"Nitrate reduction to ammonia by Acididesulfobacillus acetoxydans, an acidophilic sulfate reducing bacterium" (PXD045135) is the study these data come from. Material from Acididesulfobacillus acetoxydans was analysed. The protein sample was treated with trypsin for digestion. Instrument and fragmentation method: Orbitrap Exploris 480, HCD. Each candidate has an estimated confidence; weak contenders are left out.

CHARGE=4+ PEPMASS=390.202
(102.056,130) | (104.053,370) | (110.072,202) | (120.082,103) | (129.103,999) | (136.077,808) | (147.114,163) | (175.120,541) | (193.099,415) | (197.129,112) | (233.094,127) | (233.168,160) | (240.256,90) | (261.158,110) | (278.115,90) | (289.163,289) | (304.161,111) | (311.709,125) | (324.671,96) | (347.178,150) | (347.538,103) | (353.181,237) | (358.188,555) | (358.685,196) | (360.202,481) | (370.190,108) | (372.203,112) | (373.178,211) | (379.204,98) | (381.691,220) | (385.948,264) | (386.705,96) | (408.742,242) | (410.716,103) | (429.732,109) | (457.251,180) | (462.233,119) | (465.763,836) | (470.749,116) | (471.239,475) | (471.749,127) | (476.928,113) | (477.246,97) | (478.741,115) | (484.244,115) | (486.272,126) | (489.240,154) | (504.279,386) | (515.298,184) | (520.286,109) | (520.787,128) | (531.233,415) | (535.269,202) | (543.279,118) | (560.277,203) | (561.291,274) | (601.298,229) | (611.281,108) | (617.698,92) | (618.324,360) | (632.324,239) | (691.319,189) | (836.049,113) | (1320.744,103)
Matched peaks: b2^2 (129.103) | y1 (175.120) | y3 (360.202) | y4-H2O (471.239) | imm(M) (104.053) | y2 (289.163) | p-NH3^4 (385.948) | y9^3 (353.181) | y5 (560.277) | imm(H) (110.072) | b9^2 (535.269) | y6 (691.319) | y4 (489.240) | imm(E) (102.056) | y8^2 (478.741) | b4-NH3 (484.244) | b6^2 (370.190)
Best hit: KKEDTHKMAEANR (confidence 0.99)
Mods: none; Chemical formula: C63H108N22O22S; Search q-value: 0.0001; From protein: Small ribosomal subunit protein uS7 (rpsG, A0A8S0XVA0); Location: 137-149; Taxon: Acididesulfobacillus acetoxydans; Observed mass: 1556.779 Da; Stretches of unproven order: E3-D4